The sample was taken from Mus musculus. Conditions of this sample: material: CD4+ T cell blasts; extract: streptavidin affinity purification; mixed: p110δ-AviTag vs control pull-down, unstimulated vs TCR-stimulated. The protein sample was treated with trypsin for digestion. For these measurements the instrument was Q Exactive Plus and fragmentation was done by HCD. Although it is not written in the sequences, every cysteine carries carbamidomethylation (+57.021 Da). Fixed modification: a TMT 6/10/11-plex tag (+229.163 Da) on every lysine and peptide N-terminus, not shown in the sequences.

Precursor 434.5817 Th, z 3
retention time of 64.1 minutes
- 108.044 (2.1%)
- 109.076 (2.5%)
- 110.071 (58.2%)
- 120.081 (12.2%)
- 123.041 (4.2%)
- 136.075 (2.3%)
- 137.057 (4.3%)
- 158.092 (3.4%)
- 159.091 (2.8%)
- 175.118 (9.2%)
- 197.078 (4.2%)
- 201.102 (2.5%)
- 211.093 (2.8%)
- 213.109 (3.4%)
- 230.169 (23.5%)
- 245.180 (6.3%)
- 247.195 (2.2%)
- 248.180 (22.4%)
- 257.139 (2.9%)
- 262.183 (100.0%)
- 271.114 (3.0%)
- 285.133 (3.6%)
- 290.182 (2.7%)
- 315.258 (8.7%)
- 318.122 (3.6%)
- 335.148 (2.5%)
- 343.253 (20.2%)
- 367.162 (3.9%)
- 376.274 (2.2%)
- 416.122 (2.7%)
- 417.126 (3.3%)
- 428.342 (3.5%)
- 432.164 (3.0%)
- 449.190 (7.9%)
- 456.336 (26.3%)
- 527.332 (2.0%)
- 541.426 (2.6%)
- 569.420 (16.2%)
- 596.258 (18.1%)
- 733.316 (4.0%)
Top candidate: LLLHFNCR (firm, 99%)
Elemental formula: C56[13C]4H97N16[15N]O13S | Monoisotopic mass: 1300.7277 Da | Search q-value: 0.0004 | Source protein: S1 RNA-binding domain-containing protein 1 (Srbd1, Q497V5) | Taxon: Mus musculus | Measured neutral mass: 1300.723 Da | Order not shown by the fragments: none
Fragment ions: 110.071 Imm-H | 120.081 Imm-F | 158.092 y1-NH3 | 175.118 y1 | 230.169 intact tag | 257.139 internal HF-CO | 285.133 internal HF | 315.258 a1 | 318.122 y2-NH3 | 335.148 y2 | 343.253 b1 | 367.162 y5++ | 428.342 a2 | 432.164 y3-NH3 | 449.190 y3 | 456.336 b2 | 541.426 a3 | 569.420 b3 | 596.258 y4 | 733.316 y5